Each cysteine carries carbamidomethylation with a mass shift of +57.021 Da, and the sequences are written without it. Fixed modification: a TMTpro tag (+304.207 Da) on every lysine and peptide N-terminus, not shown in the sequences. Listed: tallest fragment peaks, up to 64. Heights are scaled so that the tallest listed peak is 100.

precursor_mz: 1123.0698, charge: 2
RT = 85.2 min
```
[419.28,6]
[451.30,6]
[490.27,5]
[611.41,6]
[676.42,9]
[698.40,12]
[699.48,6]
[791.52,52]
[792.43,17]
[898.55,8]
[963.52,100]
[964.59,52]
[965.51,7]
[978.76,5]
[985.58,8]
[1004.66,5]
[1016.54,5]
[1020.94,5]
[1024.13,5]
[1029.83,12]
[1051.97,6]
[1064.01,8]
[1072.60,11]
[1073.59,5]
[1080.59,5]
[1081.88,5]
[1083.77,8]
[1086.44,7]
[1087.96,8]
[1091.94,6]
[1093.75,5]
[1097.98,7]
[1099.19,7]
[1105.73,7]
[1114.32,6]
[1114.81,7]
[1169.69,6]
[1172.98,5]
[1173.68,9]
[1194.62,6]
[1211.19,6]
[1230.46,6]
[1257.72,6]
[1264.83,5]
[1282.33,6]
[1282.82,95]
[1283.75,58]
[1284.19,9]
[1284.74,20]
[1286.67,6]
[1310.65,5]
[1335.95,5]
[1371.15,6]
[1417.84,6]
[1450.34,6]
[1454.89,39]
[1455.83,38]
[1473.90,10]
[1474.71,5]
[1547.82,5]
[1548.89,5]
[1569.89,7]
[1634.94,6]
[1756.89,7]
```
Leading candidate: NAWDGDPLSSSLSCK
Estimated probability: 0.99
Modifications: only the fixed ones; Matched intensity: 69%; Bond coverage: 11 of 14; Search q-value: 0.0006
Peak identities: 419.28 = b1+, 451.30 = y1+, 490.27 = b2+, 611.41 = y2+, 676.42 = b3+, 698.40 = y3+, 791.52 = b4+, 792.43 = b4+ isotope, 898.55 = y5+, 963.52 = b6+, 964.59 = b6+ isotope, 985.58 = y6+, 1072.60 = y7+, 1073.59 = y7+ isotope, 1114.32 = parent-H2O++, 1173.68 = b8+, 1264.83 = y9-H2O+, 1282.82 = y9+, 1283.75 = y9+ isotope, 1417.84 = b11-NH3+, 1454.89 = y11+, 1455.83 = y11+ isotope, 1547.82 = b12+, 1548.89 = b12+ isotope, 1569.89 = y12+, 1634.94 = b13+

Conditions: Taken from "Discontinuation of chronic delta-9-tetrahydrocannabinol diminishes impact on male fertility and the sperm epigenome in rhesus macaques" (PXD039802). Organism of origin: Macaca mulatta. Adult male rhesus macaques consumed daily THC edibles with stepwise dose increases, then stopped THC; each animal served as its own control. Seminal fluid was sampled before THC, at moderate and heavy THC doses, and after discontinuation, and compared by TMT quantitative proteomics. Experimental condition: run type: fraction series; material: seminal fluid; mixed conditions: pre-THC, moderate THC, heavy THC and post-discontinuation samples plus pooled reference. The sample was digested using trypsin. Data were collected on Orbitrap Fusion. The fragment scans are low resolution (about ±0.5 m/z).